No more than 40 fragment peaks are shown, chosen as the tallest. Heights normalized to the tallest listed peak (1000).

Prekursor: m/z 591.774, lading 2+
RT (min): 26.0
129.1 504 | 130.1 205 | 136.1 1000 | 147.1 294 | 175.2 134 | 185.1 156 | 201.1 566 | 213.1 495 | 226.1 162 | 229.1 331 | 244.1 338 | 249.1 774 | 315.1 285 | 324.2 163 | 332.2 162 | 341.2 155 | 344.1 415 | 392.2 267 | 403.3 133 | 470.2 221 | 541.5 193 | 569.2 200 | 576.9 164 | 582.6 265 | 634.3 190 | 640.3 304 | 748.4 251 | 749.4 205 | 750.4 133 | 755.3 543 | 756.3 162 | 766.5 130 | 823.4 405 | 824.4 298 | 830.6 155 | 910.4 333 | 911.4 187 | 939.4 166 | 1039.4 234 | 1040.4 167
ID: QDAIDAVEQHG
ID confidence: very high
Other contenders: none found
Theoretical neutral mass: 1181.5313 Da
Matched intensity: 30%
Bonds covered: 8 of 10
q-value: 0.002
Neutral mass: 1181.533 Da
Peptide ends: one end was not made by the enzyme
Fragment assignments: 213.1 -> y2; 226.1 -> b2-H2O; 244.1 -> b2; 315.1 -> b3; 324.2 -> y3-NH3; 341.2 -> y3; 470.2 -> y4; 569.2 -> y5; 582.6 -> prec-H2O²⁺; 640.3 -> y6; 755.3 -> y7; 756.3 -> y7 M+1; 939.4 -> y9

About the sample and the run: Protein digestion was performed with trypsin. The peptide ions were fragmented by HCD; the mass spectrometer was Orbitrap Fusion. The fragment scans are low resolution (about ±0.5 m/z).